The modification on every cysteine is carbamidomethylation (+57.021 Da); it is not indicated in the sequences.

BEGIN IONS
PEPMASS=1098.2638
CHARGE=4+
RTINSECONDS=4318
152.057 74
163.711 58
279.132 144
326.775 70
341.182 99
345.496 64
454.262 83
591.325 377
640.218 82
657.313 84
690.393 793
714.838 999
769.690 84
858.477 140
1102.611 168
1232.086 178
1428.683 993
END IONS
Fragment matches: 341.182 (b3), 454.262 (b4), 591.325 (b5), 657.313 (y11-H2O++), 690.393 (b6), 714.838 (y12++), 858.477 (b8), 1102.611 (b10), 1428.683 (y12)
Leading candidate: [Acetyl]-AQVLHVPAPFPGT[Phospho]PGPAS[Phospho]PPAFPAKDPDPPYSVETPYGYR
Assignment confidence: weak
Also possible: [Acetyl]-AQVLHVPAPFPGTPGPAS[Phospho]PPAFPAKDPDPPYSVET[Phospho]PYGYR (very weak); [Acetyl]-AQVLHVPAPFPGT[Phospho]PGPASPPAFPAKDPDPPYSVET[Phospho]PYGYR (very weak)
Precursor neutral mass: 4389.026 Da

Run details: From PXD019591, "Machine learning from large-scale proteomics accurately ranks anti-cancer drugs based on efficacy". The sample under study is from Homo sapiens. Recorded for this sample: material: cancer cell line. Digestion was done with trypsin. The instrument in this experiment was Q Exactive Plus.